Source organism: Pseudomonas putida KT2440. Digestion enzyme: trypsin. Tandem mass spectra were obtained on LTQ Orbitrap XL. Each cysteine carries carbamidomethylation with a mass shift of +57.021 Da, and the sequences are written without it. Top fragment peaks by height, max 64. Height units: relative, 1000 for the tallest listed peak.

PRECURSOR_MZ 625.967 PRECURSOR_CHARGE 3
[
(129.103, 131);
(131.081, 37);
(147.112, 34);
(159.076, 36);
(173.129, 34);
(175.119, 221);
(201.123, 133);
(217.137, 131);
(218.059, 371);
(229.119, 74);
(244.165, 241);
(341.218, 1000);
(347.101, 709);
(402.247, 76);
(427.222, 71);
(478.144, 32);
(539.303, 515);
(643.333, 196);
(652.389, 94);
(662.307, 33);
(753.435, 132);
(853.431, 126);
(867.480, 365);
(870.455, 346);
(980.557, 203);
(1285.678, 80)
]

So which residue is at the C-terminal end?
It is arginine (R).

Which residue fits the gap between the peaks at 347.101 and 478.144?
The residue mass of methionine (M) is 131.040, which matches the gap of 131.043.

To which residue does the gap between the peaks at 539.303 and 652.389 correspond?
The interval measures 113.086 and matches leucine or isoleucine (L/I), residue mass 113.084.

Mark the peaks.
- 173.129: LS-28 internal
- 175.119: y1
- 201.123: LS internal
- 218.059: b2
- 347.101: b3
- 402.247: y3
- 478.144: b4
- 539.303: y4
- 643.333: y11^2+
- 652.389: y5
- 753.435: y6
- 867.480: y7
- 980.557: y8
- 1285.678: y11

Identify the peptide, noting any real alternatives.
CGEMLSSMLNTIHNLR
Estimated confidence: confident
Not ruled out: nothing close

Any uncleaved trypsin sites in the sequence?
Count: 0.

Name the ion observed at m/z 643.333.
m/z 643.333, ion y11^2+, the last 11 residues (SSMLNTIHNLR), charge 2+.